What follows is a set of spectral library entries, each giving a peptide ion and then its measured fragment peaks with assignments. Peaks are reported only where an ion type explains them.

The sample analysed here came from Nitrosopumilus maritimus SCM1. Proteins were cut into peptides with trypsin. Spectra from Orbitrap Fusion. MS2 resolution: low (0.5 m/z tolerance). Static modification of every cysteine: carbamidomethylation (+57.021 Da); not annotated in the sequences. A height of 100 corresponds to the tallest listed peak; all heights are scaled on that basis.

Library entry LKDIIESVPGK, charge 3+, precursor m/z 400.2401
129.2=20.1 y1-H2O
147.1=12.3 y1
204.2=23.8 y2
242.2=5.5 b2
301.3=100.0 y3
339.3=3.7 b3-H2O
357.3=14.5 b3
470.3=15.3 b4
471.4=4.0 b4 13C
487.3=9.7 y5
488.4=2.5 y5 13C
583.4=5.0 b5
616.4=6.7 y6
Probability correct: 99%

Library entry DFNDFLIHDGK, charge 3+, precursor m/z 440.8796
120.1=63.6 Imm-F
129.1=12.2 y1-H2O
147.2=10.2 y1
204.2=16.1 y2
235.1=100.0 a2
263.1=13.5 b2
276.2=14.0 y5-H2O²⁺
319.2=16.6 y3
341.7=5.5 y6²⁺
360.2=8.4 b3-NH3
377.2=14.5 b3
378.2=4.4 b3 13C
438.3=7.8 y4-H2O
456.3=36.7 y4
457.3=9.1 y4 13C
472.8=5.3 y8²⁺
569.4=30.3 y5
682.4=20.0 y6
829.5=11.7 y7
830.6=7.2 y7 13C
Probability correct: 99%

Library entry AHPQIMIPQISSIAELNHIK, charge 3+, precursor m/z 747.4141
147.1=9.1 y1
181.1=11.0 a2
209.1=48.4 b2
396.6=7.7 b7²⁺
397.3=9.3 y3
511.3=12.6 y4
547.4=12.2 b5
556.3=11.5 y10²⁺ or b10-H2O²⁺
565.4=9.8 b10²⁺ or y15³⁺
624.4=9.8 y5
678.4=43.6 b6 or y18³⁺
725.4=17.2 y13²⁺
753.5=16.3 y6
791.5=100.0 b7
792.5=48.0 b7 13C
809.4=18.0 b15²⁺
824.5=52.2 y7
825.5=22.1 y7 13C
937.6=19.4 y8
938.6=8.7 y8 13C
1016.6=48.4 b9 or y18²⁺
1024.6=24.3 y9
1025.6=14.1 y9 13C
1111.6=53.8 y10
1112.6=33.1 y10 13C
1224.7=13.4 y11
1449.9=32.4 y13
1450.8=30.6 y13 13C
Probability correct: 99%

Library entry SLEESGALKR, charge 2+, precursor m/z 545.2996
173.2=100.0 a2
175.2=14.2 y1
201.1=50.8 b2
303.2=4.6 y2
312.2=2.9 b3-H2O
316.3=6.9 y6²⁺
330.2=13.5 b3
380.8=5.1 y7²⁺
416.4=4.5 y3
436.3=28.4 y8-H2O²⁺
445.3=29.6 y8²⁺
459.3=3.8 b4
487.3=4.4 y4
501.9=9.5 y9²⁺
527.4=2.5 y5-NH3
536.3=8.0 p-H2O²⁺
614.4=2.1 y6-NH3
631.5=57.5 y6
632.5=17.3 y6 13C
674.4=1.7 b7
742.5=5.9 y7-H2O
759.4=4.1 a8
760.5=53.9 y7
761.5=22.2 y7 13C
871.5=10.6 y8-H2O
889.5=78.7 y8
890.5=41.4 y8 13C
915.5=3.9 b9
916.5=1.9 b9 13C
Probability correct: 99%

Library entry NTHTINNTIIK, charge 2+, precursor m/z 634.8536
129.1=98.7 y1-H2O
147.1=46.5 y1
216.1=19.6 b2
260.2=60.5 y2
335.2=23.6 b3-H2O
353.2=17.7 b3
426.3=25.5 a4
454.2=20.5 b4
527.3=100.0 y9²⁺
549.4=26.6 b5-H2O
625.9=63.1 p-H2O²⁺
702.5=30.3 y6
815.5=46.9 y7
878.5=28.7 b8-H2O
896.4=20.6 b8
916.6=98.1 y8
917.6=32.9 y8 13C
991.6=23.3 b9-H2O
1009.5=24.8 b9
1053.6=21.7 y9
Probability correct: 99%